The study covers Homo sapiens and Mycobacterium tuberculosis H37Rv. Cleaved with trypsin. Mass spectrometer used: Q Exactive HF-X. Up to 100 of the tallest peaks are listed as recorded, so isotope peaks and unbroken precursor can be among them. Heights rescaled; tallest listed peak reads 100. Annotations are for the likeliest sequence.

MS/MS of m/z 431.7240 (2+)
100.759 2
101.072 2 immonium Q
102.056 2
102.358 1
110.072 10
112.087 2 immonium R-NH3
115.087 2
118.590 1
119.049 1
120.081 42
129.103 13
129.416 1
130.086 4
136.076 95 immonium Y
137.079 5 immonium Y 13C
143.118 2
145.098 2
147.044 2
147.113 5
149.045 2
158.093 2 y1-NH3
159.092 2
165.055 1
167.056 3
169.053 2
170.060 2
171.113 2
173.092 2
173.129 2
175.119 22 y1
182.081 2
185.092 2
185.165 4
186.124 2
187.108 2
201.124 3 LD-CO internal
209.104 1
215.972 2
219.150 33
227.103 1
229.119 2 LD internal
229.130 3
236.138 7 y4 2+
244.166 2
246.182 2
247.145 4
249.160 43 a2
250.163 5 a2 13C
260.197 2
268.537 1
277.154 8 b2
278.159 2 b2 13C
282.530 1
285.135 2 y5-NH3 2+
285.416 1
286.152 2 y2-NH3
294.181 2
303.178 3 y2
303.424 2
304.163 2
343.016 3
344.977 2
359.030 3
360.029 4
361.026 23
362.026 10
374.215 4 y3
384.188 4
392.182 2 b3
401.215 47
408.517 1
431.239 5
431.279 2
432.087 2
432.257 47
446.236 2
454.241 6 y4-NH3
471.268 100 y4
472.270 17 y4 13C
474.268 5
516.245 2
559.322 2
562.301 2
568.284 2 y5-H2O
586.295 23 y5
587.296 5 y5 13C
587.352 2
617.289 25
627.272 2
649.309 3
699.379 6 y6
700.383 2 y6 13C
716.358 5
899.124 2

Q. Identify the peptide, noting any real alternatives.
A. YLDPAQR
Chance of being right: 0.99

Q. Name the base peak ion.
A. The peak at m/z 471.268 belongs to y4, i.e. the last 4 residues (PAQR), charge 1+.

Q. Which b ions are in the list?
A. b2 and b3.

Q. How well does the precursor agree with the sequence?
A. The m/z calculates to 431.7245, so the error is -1.2 ppm.